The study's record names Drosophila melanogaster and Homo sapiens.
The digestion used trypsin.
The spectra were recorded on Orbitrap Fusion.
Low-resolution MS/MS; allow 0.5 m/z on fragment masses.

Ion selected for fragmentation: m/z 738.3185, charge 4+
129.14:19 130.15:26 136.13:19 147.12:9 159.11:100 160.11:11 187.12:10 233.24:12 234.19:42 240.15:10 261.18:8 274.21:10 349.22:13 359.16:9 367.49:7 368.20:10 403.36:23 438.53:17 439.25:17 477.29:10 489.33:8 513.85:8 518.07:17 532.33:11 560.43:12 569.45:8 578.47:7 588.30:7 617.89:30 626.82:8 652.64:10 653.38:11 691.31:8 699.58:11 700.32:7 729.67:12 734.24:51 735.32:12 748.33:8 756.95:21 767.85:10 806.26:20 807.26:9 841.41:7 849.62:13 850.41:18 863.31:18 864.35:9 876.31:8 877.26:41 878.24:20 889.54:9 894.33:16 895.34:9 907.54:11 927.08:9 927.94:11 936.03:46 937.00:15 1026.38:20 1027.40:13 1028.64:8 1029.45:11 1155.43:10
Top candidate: QQQAHDDAWGDWNNEEYEGSLKDSK [very strong, 99%]
Formula: C125H176N36O48
Share of listed intensity explained: 57%
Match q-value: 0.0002
Protein: Protein lingerer (lig, Q86S05)
Organism: Drosophila melanogaster
Neutral mass: 2949.245 Da
Residues the ladder does not order: Q1-A8, N13-E15, G19-L21
What each peak is:
136.13  imm. Y
147.12  y1
159.11  imm. W
234.19  y2
349.22  y3
367.49  y7++
477.29  y4
513.85  y9++
569.45  b10++
578.47  y10++
626.82  b11++
734.24  y7
735.32  y7 isotope
756.95  y13++
767.85  b13-H2O++
806.26  b7-NH3
807.26  b7-NH3 isotope
863.31  y8
864.35  y8 isotope
876.31  b8-H2O
877.26  b8-NH3
878.24  b8-NH3 isotope
894.33  b8
895.34  b8 isotope
907.54  y15++
936.03  y16++
1026.38  y9
1027.40  y9 isotope
1155.43  y10